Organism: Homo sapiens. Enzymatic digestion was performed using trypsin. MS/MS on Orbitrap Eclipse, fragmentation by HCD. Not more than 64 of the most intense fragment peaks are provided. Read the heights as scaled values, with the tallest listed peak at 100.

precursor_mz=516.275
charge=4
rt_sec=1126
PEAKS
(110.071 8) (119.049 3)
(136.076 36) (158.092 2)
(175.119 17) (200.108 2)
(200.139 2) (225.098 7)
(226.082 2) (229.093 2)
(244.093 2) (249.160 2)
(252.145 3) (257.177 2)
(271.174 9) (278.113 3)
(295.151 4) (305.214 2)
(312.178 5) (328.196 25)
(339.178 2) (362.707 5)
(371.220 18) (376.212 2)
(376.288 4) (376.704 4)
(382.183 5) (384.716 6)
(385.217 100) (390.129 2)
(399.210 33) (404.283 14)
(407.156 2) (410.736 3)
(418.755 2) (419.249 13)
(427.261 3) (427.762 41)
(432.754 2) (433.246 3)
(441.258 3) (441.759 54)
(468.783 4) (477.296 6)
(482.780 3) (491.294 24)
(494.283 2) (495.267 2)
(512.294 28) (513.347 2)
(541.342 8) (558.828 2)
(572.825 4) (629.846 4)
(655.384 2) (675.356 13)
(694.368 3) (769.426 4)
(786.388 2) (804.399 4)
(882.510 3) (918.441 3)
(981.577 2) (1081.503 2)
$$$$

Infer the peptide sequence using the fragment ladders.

Precursor: m/z 516.275; charge: 4+; neutral mass: 2061.071 Da.

y series, C-terminal end first, starting from the mass of water plus a proton (19.018):
y1 175.119: +156.101 = R
y2 312.178: +137.059 = H
y3 399.210: +87.032 = S
y4 512.294: +113.084 = L/I
y5 675.356: +163.062 = Y
y6 804.399: +129.043 = E
y7 918.441: +114.042 = N
y8 1081.503: +163.062 = Y
From the last y ion to the intact peptide (MH+): 980.58 = unidentified residues

For the b series, read from the N-terminus and start from a proton (1.007):
b1 404.283: +403.276 = V with the terminal +304.21
b2 541.342: +137.059 = H
b3 655.384: +114.042 = N
b4 769.426: +114.042 = N
b5 882.510: +113.084 = L/I
b6 981.577: +99.067 = V

The assignment is (+304.21)-VHNNIVYNEYISHR, and calculation gives its mass as 2061.072 Da. These steps cannot tell L from I.

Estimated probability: 0.99
Annotation: 175.119 is y1, 312.178 is y2, 399.210 is y3, 200.108 is y3²⁺, 512.294 is y4, 675.356 is y5, 804.399 is y6, 918.441 is y7, 1081.503 is y8, 404.283 is b1, 541.342 is b2, 271.174 is b2²⁺, 655.384 is b3, 328.196 is b3²⁺, 769.426 is b4, 385.217 is b4²⁺, 882.510 is b5, 441.759 is b5²⁺, 981.577 is b6, 491.294 is b6²⁺, 572.825 is b7²⁺, 629.846 is b8²⁺, 694.368 is b9²⁺, 158.092 is y1-NH3, 295.151 is y2-NH3, 382.183 is y3-NH3, 494.283 is y4-H2O, 495.267 is y4-NH3, 786.388 is y6-H2O, 376.212 is b4-H2O²⁺, 376.704 is b4-NH3²⁺, 432.754 is b5-H2O²⁺, 433.246 is b5-NH3²⁺, 482.780 is b6-NH3²⁺, 376.288 is a1, 513.347 is a2, 225.098 is int SH, 226.082 is int NE-H2O, 229.093 is int NN, 244.093 is int NE, 278.113 is int YN, 407.156 is int YNE, 110.071 is imm(H), 136.076 is imm(Y), 305.214 is cleaved tag